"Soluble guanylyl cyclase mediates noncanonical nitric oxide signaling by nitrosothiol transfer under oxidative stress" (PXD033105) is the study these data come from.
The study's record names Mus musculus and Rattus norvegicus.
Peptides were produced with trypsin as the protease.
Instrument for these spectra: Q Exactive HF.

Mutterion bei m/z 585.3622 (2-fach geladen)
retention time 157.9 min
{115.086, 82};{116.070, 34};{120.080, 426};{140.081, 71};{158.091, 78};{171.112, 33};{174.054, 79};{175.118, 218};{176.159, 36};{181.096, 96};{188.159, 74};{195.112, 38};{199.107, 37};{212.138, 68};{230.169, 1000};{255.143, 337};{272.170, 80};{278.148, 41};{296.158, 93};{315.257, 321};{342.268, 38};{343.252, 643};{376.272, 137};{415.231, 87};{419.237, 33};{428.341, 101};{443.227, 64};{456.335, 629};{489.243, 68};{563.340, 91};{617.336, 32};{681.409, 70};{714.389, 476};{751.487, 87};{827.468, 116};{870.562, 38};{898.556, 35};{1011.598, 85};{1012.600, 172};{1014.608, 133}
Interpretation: [+229.1629]-LLPPTFPR
ID confidence: 0.99
Formula: C54[13C]4H93N12[15N]O12 | Calculated monoisotopic mass: 1168.7171 Da | Precursor mass error: -6.2 ppm | Intensity explained: 79% | Bonds covered: 6 of 7 | Order not shown by the fragments: P4-T5
Identified fragments: 175.118 -> y1, 272.170 -> y2, 419.237 -> y3, 617.336 -> y5, 714.389 -> y6, 827.468 -> y7, 343.252 -> b1, 456.335 -> b2, 751.487 -> b5, 898.556 -> b6, 158.091 -> y1-17, 255.143 -> y2-17, 315.257 -> a1, 428.341 -> a2, 870.562 -> a6, 171.112 -> int(PT-28), 181.096 -> int(PT-18), 195.112 -> int(PP), 199.107 -> int(PT), 278.148 -> int(PPT-18), 296.158 -> int(PPT), 443.227 -> int(PPTF), 120.080 -> imm F, 230.169 -> cleaved tag